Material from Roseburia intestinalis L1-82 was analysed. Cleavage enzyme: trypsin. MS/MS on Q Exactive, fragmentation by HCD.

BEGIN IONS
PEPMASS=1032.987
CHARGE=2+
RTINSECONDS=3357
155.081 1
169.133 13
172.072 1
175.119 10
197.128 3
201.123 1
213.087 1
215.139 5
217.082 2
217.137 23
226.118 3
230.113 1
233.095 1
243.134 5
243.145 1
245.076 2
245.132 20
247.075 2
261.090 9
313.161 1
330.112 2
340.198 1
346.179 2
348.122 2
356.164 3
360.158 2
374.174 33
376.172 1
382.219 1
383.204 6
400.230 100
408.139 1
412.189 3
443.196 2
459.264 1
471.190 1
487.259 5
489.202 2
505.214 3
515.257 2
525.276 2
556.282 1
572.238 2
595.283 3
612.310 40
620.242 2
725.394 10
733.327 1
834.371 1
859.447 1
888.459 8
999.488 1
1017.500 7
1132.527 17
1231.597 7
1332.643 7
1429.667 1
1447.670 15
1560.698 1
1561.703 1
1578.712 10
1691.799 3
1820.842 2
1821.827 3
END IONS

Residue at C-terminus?
R = arginine.

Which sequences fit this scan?
IMELMDTVDEYIPDPQR
P(correct): 99%

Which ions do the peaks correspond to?
175.119 (y1), 201.123 (int TV), 213.087 (int PD), 215.139 (int EL-CO), 217.082 (int DT), 217.137 (a2), 226.118 (int PQ), 233.095 (int ME-CO), 243.134 (int EL), 245.076 (int DE), 245.132 (b2), 247.075 (int MD), 261.090 (int ME), 330.112 (int MDT-H2O), 346.179 (a3), 348.122 (int MDT), 356.164 (b3-H2O), 360.158 (int LMD), 374.174 (b3), 382.219 (y3-H2O), 383.204 (y3-NH3), 400.230 (y3), 408.139 (int DEY), 459.264 (a4), 487.259 (b4), 489.202 (int ELMD), 505.214 (int MELM), 515.257 (y4), 595.283 (y5-NH3), 612.310 (y5), 725.394 (y6), 733.327 (b6), 834.371 (b7), 888.459 (y7), 999.488 (y8-H2O), 1017.500 (y8), 1132.527 (y9), 1231.597 (y10), 1332.643 (y11), 1429.667 (y12-H2O), 1447.670 (y12), 1560.698 (y13-H2O), 1561.703 (y13-H2O iso1), 1578.712 (y13), 1691.799 (y14), 1820.842 (y15)

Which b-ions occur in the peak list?
b2, b3, b4, b6 and b7.